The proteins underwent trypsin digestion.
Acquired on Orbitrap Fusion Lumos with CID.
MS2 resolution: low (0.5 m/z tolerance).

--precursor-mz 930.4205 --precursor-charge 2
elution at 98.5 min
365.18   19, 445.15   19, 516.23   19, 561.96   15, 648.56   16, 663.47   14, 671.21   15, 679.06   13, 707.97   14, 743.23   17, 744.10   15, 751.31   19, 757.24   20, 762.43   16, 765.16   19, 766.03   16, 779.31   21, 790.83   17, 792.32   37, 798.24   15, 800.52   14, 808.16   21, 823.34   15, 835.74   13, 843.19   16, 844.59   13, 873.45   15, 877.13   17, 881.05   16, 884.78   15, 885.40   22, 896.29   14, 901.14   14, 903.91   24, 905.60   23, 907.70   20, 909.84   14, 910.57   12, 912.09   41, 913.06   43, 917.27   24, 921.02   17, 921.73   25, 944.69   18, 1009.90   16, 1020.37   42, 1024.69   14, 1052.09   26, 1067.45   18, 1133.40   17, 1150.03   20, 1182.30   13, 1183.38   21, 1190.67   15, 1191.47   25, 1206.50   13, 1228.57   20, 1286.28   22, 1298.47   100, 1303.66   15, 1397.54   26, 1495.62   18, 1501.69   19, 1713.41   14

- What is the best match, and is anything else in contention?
  1) EGEFVDYDINEALSMK: 99%

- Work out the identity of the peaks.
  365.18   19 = y3, 445.15   19 = b4-H2O, 516.23   19 = unassigned, 561.96   15 = unassigned, 648.56   16 = unassigned, 663.47   14 = unassigned, 671.21   15 = unassigned, 679.06   13 = unassigned, 707.97   14 = unassigned, 743.23   17 = unassigned, 744.10   15 = unassigned, 751.31   19 = unassigned, 757.24   20 = unassigned, 762.43   16 = unassigned, 765.16   19 = unassigned, 766.03   16 = unassigned, 779.31   21 = unassigned, 790.83   17 = unassigned, 792.32   37 = y7, 798.24   15 = unassigned, 800.52   14 = unassigned, 808.16   21 = unassigned, 823.34   15 = unassigned, 835.74   13 = unassigned, 843.19   16 = unassigned, 844.59   13 = unassigned, 873.45   15 = unassigned, 877.13   17 = unassigned, 881.05   16 = unassigned, 884.78   15 = unassigned, 885.40   22 = unassigned, 896.29   14 = unassigned, 901.14   14 = unassigned, 903.91   24 = unassigned, 905.60   23 = unassigned, 907.70   20 = unassigned, 909.84   14 = unassigned, 910.57   12 = unassigned, 912.09   41 = unassigned, 913.06   43 = unassigned, 917.27   24 = unassigned, 921.02   17 = unassigned, 921.73   25 = unassigned, 944.69   18 = unassigned, 1009.90   16 = unassigned, 1020.37   42 = y9, 1024.69   14 = unassigned, 1052.09   26 = unassigned, 1067.45   18 = unassigned, 1133.40   17 = unassigned, 1150.03   20 = unassigned, 1182.30   13 = b10, 1183.38   21 = y10, 1190.67   15 = unassigned, 1191.47   25 = unassigned, 1206.50   13 = unassigned, 1228.57   20 = unassigned, 1286.28   22 = unassigned, 1298.47   100 = y11, 1303.66   15 = unassigned, 1397.54   26 = y12, 1495.62   18 = b13, 1501.69   19 = unassigned, 1713.41   14 = unassigned